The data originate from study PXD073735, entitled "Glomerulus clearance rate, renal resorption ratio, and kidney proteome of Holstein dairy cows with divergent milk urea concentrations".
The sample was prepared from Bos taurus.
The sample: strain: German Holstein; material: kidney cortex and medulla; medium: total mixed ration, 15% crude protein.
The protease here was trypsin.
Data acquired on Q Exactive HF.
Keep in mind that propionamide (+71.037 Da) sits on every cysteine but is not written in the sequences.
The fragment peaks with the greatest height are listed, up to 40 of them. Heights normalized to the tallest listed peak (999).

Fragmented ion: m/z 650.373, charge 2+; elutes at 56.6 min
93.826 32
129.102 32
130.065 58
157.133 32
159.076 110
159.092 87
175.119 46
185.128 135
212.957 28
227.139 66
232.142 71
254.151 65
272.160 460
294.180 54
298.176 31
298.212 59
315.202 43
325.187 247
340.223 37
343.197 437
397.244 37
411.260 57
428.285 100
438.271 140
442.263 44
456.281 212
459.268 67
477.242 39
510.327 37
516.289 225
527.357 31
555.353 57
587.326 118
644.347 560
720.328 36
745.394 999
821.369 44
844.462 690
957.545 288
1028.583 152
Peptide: SALALVTGAGGGIGR
Certainty: 0.99
Lower-ranked matches: none
Modified residues: none
Share of listed intensity explained: 88%
Backbone bonds with an ion: 11 of 14
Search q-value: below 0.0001
Protein match: (3R)-3-hydroxyacyl-CoA dehydrogenase (HSD17B8, A0AAF6DLJ3)
Protein positions: 9-23
Protein's organism: Bos taurus
Peak assignments: int. AL-CO 157.133, b2 159.076, y1 175.119, int. AL 185.128, y2 232.142, b3-H2O 254.151, b3 272.160, int. LAL 298.212, a4 315.202, b4-H2O 325.187, b4 343.197, a5 428.285, b5-H2O 438.271, b5 456.281, y5 459.268, y6 516.289, a6 527.357, b6 555.353, y7 587.326, y8 644.347, y9 745.394, y10 844.462, y11 957.545, y12 1028.583